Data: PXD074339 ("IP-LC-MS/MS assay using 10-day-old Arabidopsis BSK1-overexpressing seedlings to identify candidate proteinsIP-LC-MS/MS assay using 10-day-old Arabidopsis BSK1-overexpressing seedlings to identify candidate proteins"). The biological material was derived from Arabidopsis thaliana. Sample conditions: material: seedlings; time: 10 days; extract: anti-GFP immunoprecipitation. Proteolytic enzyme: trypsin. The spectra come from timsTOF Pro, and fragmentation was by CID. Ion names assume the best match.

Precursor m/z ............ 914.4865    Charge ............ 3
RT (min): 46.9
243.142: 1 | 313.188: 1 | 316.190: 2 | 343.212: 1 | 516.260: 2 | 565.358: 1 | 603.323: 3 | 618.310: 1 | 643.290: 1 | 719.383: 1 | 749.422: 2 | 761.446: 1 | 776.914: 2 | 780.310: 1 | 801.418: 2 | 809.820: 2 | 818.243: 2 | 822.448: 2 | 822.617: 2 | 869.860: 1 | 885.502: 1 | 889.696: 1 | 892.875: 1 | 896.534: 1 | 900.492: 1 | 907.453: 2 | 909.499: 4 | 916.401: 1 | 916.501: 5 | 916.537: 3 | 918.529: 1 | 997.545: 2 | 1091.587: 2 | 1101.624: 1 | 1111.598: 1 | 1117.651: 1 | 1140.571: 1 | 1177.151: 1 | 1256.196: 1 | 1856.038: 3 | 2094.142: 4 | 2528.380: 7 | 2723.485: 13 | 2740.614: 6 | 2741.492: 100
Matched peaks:
  2094.142 y20
  1856.038 y18
  316.190 b3
  900.492 y8-NH3
  1111.598 y21 2+
Interpretation: TITGFQTHSTPVLLAAGERAELATEK 60%